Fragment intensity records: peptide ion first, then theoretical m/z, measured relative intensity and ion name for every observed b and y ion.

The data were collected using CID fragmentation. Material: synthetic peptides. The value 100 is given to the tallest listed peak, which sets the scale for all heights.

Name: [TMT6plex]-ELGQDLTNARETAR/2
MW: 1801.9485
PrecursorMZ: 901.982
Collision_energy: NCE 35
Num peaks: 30
347.20 5 y(3)
359.21 8 b(1)
472.30 4 b(2)
476.25 5 y(4)
516.28 6 y(9) 2+
529.32 4 b(3)
632.35 2 y(5)
657.38 8 b(4)
664.36 3 b(10) 2+
666.34 3 y(12) 2+
703.38 5 y(6)
722.88 47 y(13) 2+
728.88 2 b(11) 2+
772.40 100 b(5)
779.41 3 b(12) 2+
814.93 11 b(13) 2+
817.43 3 y(7)
885.49 11 b(6)
918.48 2 y(8)
986.54 3 b(7)
1031.56 62 y(9)
1100.58 5 b(8)
1146.59 3 y(10)
1171.62 1 b(9)
1327.72 5 b(10)
1331.67 2 y(12)
1444.75 3 y(13)
1456.76 8 b(11)
1557.81 1 b(12)
1628.84 12 b(13)

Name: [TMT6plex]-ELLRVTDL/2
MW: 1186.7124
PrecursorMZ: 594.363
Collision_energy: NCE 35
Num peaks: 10
359.21 2 b(1)
371.24 6 b(4) 2+
420.78 1 b(5) 2+
471.30 10 b(6) 2+
472.30 6 b(2)
528.82 100 b(7) 2+
603.35 1 y(5)
716.43 1 y(6)
829.51 4 y(7)
941.60 1 b(6)

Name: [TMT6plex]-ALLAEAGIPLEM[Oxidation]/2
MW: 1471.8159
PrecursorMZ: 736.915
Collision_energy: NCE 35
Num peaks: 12
295.10 2 y(2)
505.23 91 y(4)
598.41 1 b(4)
618.32 1 y(5)
675.34 3 y(6)
727.46 3 b(5)
798.49 4 b(6)
855.51 3 b(7)
875.42 1 y(8)
968.60 100 b(8)
1178.73 2 b(10)
1307.78 2 b(11)

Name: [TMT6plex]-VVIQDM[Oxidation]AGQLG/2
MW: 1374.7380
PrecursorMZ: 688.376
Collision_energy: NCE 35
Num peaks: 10
428.31 75 b(2)
541.39 75 b(3)
669.45 75 b(4)
707.30 25 y(7)
835.36 25 y(8)
931.51 100 b(6)
948.45 50 y(9)
1002.55 75 b(7)
1059.57 25 b(8)
1187.63 50 b(9)

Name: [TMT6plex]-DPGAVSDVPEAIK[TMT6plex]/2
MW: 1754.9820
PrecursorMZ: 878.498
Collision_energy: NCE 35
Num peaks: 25
345.20 44 b(1)
376.28 23 y(1)
442.25 1 b(2)
489.36 10 y(2)
499.27 6 b(3)
560.40 25 y(3)
570.31 24 b(4)
669.38 24 b(5)
689.44 4 y(4)
706.40 8 y(12) 2+
756.41 7 b(6)
786.49 100 y(5)
871.44 8 b(7)
885.56 46 y(6)
970.50 47 b(8)
1000.59 10 y(7)
1067.56 1 b(9)
1087.62 36 y(8)
1186.69 14 y(9)
1196.60 13 b(10)
1257.73 5 y(10)
1267.64 8 b(11)
1314.75 3 y(11)
1380.72 12 b(12)
1411.80 67 y(12)

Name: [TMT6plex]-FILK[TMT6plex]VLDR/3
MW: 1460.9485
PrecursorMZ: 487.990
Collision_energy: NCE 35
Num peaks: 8
175.12 13 y(1)
377.24 2 b(1)
430.28 1 y(5) 2+
480.84 5 b(4) 2+
530.37 12 b(5) 2+
543.37 4 y(7) 2+
586.91 9 b(6) 2+
644.43 100 b(7) 2+

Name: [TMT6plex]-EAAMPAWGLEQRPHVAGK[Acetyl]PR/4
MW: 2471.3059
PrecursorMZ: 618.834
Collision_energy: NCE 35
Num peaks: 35
359.21 2 b(1)
396.56 3 y(10) 3+
430.25 1 b(2)
452.26 2 y(8) 2+
477.27 4 y(12) 3+
496.28 5 y(13) 3+
499.30 4 y(4)
501.29 14 b(3)
530.31 5 y(9) 2+
558.31 39 y(14) 3+
570.34 15 y(5)
581.98 11 y(15) 3+
594.34 23 y(10) 2+
601.98 13 b(14) 3+
632.33 37 b(4)
635.00 4 b(15) 3+
658.86 36 y(11) 2+
669.40 4 y(6)
677.69 2 b(17) 3+
705.37 2 y(19) 3+
715.40 21 y(12) 2+
729.38 3 b(5)
734.39 4 b(18) 3+
743.92 100 y(13) 2+
785.41 6 b(12) 2+
800.42 34 b(6)
806.46 1 y(7)
833.93 1 b(13) 2+
836.96 52 y(14) 2+
872.47 18 y(15) 2+
902.46 5 b(14) 2+
903.52 3 y(8)
921.00 10 y(16) 2+
986.50 1 b(7)
1043.52 3 b(8)

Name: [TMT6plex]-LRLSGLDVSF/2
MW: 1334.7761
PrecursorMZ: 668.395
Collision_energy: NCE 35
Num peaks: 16
253.12 3 y(2)
343.25 2 b(1)
378.75 1 b(5) 2+
435.29 2 b(6) 2+
492.81 100 b(7) 2+
499.36 3 b(2)
542.34 13 b(8) 2+
585.86 37 b(9) 2+
612.44 1 b(3)
637.32 6 y(6)
699.47 1 b(4)
869.58 1 b(6)
984.60 6 b(7)
993.54 2 y(9)
1083.67 3 b(8)
1170.70 2 b(9)

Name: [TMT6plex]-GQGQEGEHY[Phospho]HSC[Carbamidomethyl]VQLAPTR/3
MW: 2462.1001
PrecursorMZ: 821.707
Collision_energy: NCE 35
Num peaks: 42
276.17 2 y(2)
287.19 3 b(1)
373.22 51 y(3)
415.25 8 b(2)
444.26 45 y(4)
472.27 8 b(3)
516.27 2 y(9) 2+
526.75 66 b(8) 2+
557.34 31 y(5)
584.80 21 y(10) 2+
600.33 23 b(4)
648.27 80 b(9) 2+
685.40 49 y(6)
706.31 38 y(11) 2+
716.80 45 b(10) 2+
729.37 72 b(5)
760.31 19 b(11) 2+
774.84 88 y(12) 2+
784.47 43 y(7)
786.39 73 b(6)
840.33 8 b(12) 2+
867.87 38 y(14) 2+
889.86 33 b(13) 2+
915.44 80 b(7)
932.40 7 y(15) 2+
944.50 56 y(8)
953.89 54 b(14) 2+
996.43 25 y(16) 2+
1010.43 76 b(15) 2+
1024.94 13 y(17) 2+
1031.53 88 y(9)
1045.95 100 b(16) 2+
1052.50 32 b(8)
1088.97 3 y(18) 2+
1145.00 23 b(18) 2+
1168.59 73 y(10)
1295.53 15 b(9)
1411.62 11 y(11)
1432.58 2 b(10)
1548.68 1 y(12)
1677.72 1 y(13)
1863.78 1 y(15)

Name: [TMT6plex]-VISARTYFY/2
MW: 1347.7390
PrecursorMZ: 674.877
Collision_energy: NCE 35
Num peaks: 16
329.24 33 b(1)
378.75 18 b(5) 2+
429.27 6 b(6) 2+
442.32 9 b(2)
510.76 12 y(8) 2+
529.35 8 b(3)
584.34 42 b(8) 2+
593.26 100 y(4)
600.39 8 b(4)
749.36 2 y(5)
756.49 2 b(5)
820.40 6 y(6)
857.54 2 b(6)
907.43 26 y(7)
1020.51 73 y(8)
1167.67 4 b(8)

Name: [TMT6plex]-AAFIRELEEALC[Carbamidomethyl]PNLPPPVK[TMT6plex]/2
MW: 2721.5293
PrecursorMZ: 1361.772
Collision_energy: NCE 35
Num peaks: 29
519.31 1 b(3)
572.40 19 y(3)
669.45 24 y(4)
766.50 100 y(5)
788.50 1 b(5)
816.93 4 b(12) 2+
879.59 7 y(6)
917.54 2 b(6)
922.48 12 b(14) 2+
979.02 8 b(15) 2+
993.63 2 y(7)
1027.55 2 b(16) 2+
1030.62 2 b(7)
1076.08 2 b(17) 2+
1090.68 52 y(8)
1102.62 1 y(17) 2+
1159.67 15 b(8)
1174.14 4 b(19) 2+
1176.15 1 y(18) 2+
1211.67 3 y(19) 2+
1250.71 14 y(9)
1288.71 18 b(9)
1434.83 10 y(11)
1472.83 18 b(11)
1563.88 8 y(12)
1632.86 38 b(12)
1806.00 1 y(14)
1843.96 10 b(14)
1957.04 93 b(15)

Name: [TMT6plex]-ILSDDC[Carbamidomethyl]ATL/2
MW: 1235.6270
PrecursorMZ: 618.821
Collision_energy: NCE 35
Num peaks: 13
233.15 29 y(2)
343.25 12 b(1)
456.34 17 b(2)
464.22 8 y(4)
543.37 17 b(3)
579.24 4 y(5)
658.40 4 b(4)
773.42 8 b(5)
781.30 12 y(7)
894.39 8 y(8)
933.45 12 b(6)
1004.49 100 b(7)
1105.54 4 b(8)

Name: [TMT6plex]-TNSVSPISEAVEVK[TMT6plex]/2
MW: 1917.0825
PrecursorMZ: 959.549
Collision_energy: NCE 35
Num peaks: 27
331.22 4 b(1)
376.28 20 y(1)
445.26 7 b(2)
475.34 23 y(2)
532.29 23 b(3)
600.86 2 y(9) 2+
604.39 27 y(3)
631.36 34 b(4)
703.46 9 y(4)
718.39 74 b(5)
774.49 22 y(5)
815.45 1 b(6)
903.53 8 y(6)
928.53 22 b(7)
990.57 26 y(7)
1015.56 5 b(8)
1103.65 2 y(8)
1144.60 12 b(9)
1200.70 100 y(9)
1215.64 11 b(10)
1287.74 31 y(10)
1314.71 13 b(11)
1386.80 8 y(11)
1443.75 17 b(12)
1473.84 6 y(12)
1542.82 13 b(13)
1587.88 4 y(13)

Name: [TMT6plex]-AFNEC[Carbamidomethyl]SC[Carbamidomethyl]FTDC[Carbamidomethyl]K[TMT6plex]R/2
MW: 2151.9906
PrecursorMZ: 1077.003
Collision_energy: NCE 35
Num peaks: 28
301.21 1 b(1)
448.28 6 b(2)
532.38 3 y(2)
562.32 11 b(3)
691.36 25 b(4)
692.41 100 y(3)
731.83 9 y(9) 2+
796.35 4 y(10) 2+
807.43 9 y(4)
851.39 11 b(5)
853.37 5 y(11) 2+
908.48 8 y(5)
926.90 10 y(12) 2+
938.42 8 b(6)
989.95 21 b(12) 2+
1055.55 29 y(6)
1098.45 7 b(7)
1215.58 7 y(7)
1245.52 8 b(8)
1302.61 12 y(8)
1346.57 6 b(9)
1461.60 90 b(10)
1462.64 54 y(9)
1591.69 5 y(10)
1621.63 1 b(11)
1705.73 8 y(11)
1852.80 7 y(12)
1978.89 10 b(12)